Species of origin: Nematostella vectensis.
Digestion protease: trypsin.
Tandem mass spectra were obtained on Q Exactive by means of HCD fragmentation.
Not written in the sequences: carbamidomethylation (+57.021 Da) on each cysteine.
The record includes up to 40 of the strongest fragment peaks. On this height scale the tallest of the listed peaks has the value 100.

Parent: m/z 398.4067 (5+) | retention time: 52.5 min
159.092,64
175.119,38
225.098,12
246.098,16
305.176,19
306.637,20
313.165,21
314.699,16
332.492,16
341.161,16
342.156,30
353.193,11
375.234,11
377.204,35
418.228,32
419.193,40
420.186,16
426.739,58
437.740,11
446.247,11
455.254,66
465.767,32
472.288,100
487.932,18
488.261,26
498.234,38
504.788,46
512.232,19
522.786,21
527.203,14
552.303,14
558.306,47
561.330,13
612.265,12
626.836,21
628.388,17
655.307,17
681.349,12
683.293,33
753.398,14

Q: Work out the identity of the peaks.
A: y1 +R = 175.119 | y3 +SL = 375.234 | y4 +P = 472.288 | y5^2+ +H = 305.176 | y7 +GS = 753.398 | y7^2+ = 377.204 | y8^2+ +V = 426.739 | b5 = 612.265 | b5^2+ = 306.637 | b6^2+ +A = 342.156 | b8^2+ +PG = 419.193 | b9^2+ +W = 512.232 | y8-17^2+ = 418.228 | internal-SH = 225.098 | internal-PGW = 341.161 | immonium W = 159.092

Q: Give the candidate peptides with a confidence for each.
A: RCGTHAPGWIVGSHPSLR [99%]

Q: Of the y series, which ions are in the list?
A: y1, y3, y4, y5, y7 and y8.

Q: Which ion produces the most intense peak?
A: Identity of m/z 472.288: y4 - the last 4 residues (PSLR), charge 1+.

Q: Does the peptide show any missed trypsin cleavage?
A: Cleavage did not occur after R1; the total is 1.